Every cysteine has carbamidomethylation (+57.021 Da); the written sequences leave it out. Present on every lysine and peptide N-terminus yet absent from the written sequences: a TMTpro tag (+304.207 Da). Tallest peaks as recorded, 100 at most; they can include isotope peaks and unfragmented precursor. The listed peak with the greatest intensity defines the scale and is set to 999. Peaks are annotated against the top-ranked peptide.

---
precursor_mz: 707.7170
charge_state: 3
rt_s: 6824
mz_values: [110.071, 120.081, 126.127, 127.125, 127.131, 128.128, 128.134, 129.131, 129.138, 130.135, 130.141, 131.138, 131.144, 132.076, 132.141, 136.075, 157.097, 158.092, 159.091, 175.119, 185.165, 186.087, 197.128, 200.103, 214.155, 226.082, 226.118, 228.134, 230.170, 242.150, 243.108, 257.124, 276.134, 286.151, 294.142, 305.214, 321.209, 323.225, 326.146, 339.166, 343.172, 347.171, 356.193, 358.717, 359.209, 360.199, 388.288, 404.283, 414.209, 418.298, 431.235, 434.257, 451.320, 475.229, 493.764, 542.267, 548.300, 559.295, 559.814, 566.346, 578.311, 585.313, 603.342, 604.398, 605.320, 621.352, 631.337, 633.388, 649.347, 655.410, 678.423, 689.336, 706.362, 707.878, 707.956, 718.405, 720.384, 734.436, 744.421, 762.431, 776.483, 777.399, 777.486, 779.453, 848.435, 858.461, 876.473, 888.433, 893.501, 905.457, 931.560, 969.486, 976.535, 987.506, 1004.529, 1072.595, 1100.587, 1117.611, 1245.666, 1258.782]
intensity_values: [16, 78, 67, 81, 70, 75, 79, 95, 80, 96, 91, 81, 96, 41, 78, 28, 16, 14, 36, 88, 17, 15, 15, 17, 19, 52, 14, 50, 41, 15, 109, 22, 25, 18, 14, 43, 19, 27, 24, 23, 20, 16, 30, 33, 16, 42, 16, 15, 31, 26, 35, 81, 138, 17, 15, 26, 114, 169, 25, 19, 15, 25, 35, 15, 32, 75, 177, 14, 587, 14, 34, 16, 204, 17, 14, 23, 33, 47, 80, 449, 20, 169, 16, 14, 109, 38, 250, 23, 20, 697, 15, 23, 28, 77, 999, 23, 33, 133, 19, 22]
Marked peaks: imm(F) 120.081; reporter ion 126.127; reporter ion 127.125; reporter ion 127.131; reporter ion 128.128; reporter ion 128.134; reporter ion 129.131; reporter ion 129.138; reporter ion 130.135; reporter ion 130.141; reporter ion 131.138; reporter ion 131.144; reporter ion 132.141; internal VG 157.097; y1-17 158.092; y1 175.119; internal GQ 186.087; internal GAA 200.103; internal QL-28 214.155; internal LN 228.134; internal QL 242.150; internal NQ 243.108; internal AGQ 257.124; internal AFG 276.134; y2-17 286.151; whole tag 305.214; y3-17 343.172; internal GAAF 347.171; internal LNQ 356.193; y3 360.199; y4-17 414.209; y4 431.235; b1 434.257; y6-17 542.267; b2 548.300; y6 559.295; a3 621.352; b3-18 631.337; b3 649.347; y7-17 689.336; a4 734.436; b4-18 744.421; b4 762.431; y8 777.399; y9 848.435; b5-18 858.461; b5 876.473; y10-17 888.433; y10 905.457; a6 976.535; b6-17 987.506; b6 1004.529; b7-17 1100.587; b7 1117.611; y13 1245.666
First choice: ENTLNQLVGAAFGAAGQR (confident)
Monoisotopic mass: 2120.1299 Da
Explained intensity: 82%
Backbone bonds with an ion: 14 of 17
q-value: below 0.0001
Species: Mus musculus
Precursor neutral mass: 2120.129 Da
Order taken from the database: A11-F12, G13-A14, G16-Q17

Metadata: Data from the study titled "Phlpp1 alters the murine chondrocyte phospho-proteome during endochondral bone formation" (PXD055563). Organism of origin: Mus musculus. Sample conditions: material: chondrocytes; extract: total protein (unenriched); fraction: 05. Enzyme: trypsin. Note that the instrument was Orbitrap Fusion Lumos.